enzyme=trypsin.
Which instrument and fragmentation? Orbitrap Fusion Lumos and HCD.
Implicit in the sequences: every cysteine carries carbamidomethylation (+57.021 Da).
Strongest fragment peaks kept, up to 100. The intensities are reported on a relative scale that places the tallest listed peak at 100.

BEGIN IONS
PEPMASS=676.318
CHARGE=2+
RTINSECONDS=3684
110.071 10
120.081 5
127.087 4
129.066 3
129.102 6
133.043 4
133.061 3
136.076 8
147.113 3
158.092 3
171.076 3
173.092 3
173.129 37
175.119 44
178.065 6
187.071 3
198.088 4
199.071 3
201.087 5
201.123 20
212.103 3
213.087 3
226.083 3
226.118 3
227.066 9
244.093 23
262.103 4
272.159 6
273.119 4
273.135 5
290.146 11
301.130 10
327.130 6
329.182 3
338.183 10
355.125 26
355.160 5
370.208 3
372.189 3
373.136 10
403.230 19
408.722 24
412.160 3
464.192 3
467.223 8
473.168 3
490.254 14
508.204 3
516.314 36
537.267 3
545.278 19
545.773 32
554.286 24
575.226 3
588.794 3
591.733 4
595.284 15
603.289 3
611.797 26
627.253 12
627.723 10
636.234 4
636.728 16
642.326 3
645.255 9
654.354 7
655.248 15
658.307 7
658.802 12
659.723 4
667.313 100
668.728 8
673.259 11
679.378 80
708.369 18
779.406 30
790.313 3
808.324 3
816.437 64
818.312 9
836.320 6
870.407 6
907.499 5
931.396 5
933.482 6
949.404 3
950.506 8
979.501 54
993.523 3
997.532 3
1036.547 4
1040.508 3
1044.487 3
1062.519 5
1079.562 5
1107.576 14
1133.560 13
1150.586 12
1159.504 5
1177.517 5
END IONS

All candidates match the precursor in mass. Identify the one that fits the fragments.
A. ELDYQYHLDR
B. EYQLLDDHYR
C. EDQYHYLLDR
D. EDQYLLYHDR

Candidate C: EDQYHYLLDR. In terms of matched b and y ions, the counts are 6 for A, 4 for B, 16 for C and 11 for D.

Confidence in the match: confident, 99%
Annotation:
H immonium	110.071
Y immonium	136.076
y1-NH3	158.092
y1	175.119
b2-H2O	227.066
DQ internal	244.093
y2-NH3	273.119
YH-CO internal	273.135
y2	290.146
YH internal	301.130
b3-H2O	355.125
b3	373.136
y3	403.230
y6++	408.722
YHY internal	464.192
y7++	490.254
y4	516.314
y8-H2O++	545.278
y8-NH3++	545.773
y8++	554.286
y9-NH3++	603.289
y9++	611.797
b5-H2O	655.248
prec-H2O++	667.313
b5	673.259
y5	679.378
a6	808.324
y6	816.437
b6-H2O	818.312
b6	836.320
b7-H2O	931.396
b7	949.404
y7	979.501
b8-H2O	1044.487
b9-H2O	1159.504
b9	1177.517